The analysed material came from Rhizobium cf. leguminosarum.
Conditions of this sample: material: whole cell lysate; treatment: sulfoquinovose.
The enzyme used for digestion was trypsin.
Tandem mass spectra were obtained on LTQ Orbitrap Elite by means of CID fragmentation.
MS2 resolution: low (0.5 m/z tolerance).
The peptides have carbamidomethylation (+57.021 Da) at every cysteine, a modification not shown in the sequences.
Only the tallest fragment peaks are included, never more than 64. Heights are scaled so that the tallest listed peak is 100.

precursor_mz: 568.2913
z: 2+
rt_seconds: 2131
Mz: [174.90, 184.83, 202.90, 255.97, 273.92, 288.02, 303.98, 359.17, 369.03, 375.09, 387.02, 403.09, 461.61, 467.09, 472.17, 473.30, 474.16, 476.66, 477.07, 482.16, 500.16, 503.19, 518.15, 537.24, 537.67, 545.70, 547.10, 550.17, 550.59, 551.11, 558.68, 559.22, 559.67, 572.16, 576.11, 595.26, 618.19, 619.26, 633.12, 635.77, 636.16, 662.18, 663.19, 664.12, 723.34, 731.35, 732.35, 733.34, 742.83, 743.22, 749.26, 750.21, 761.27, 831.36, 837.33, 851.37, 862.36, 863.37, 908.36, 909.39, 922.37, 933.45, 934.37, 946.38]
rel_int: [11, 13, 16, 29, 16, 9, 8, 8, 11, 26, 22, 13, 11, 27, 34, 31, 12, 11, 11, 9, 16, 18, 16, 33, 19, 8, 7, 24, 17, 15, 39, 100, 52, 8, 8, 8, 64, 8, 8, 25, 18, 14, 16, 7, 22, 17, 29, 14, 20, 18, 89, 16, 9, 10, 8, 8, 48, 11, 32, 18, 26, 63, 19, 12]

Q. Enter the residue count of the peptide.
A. Length: 10 residues.

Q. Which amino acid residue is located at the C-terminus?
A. Arginine [R].

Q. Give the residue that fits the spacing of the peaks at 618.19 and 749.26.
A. The distance between the peaks is 131.07, which fits the residue mass of methionine (M), 131.04.

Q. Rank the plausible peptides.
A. TTALMDQSIR
Match confidence: very high
Next best: none close

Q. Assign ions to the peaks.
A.
| m/z | ion |
|---|---|
| 559.22 | prec-H2O^2+ |
| 749.26 | y6 |
| 618.19 | y5 |
| 933.45 | y8 |
| 862.36 | y7 |
| 255.97 | b3-H2O |
| 375.09 | y3 |
| 387.02 | b4 |
| 934.37 | y8 13C |
| 503.19 | y4 |
| 743.22 | b7-H2O |
| 202.90 | b2 |
| 500.16 | b5-H2O |
| 273.92 | b3 |
| 518.15 | b5 |
| 750.21 | y6 13C |
| 174.90 | y1 or a2 |
| 369.03 | b4-H2O |
| 863.37 | y7 13C |
| 761.27 | b7 |
| 288.02 | y2 |
| 359.17 | a4 |
| 633.12 | b6 |
| 619.26 | y5 13C |

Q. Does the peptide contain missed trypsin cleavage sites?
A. No missed sites.

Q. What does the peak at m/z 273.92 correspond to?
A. The peak at m/z 273.92 comes from b3, that is, the first 3 residues (TTA), charge 1+.

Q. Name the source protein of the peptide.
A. 2-octaprenyl-6-methoxyphenyl hydroxylase (A4A59_23690, A0A154IF19, Rhizobium leguminosarum), residues 43 to 52; the same sequence is also encoded elsewhere (other genes: 22).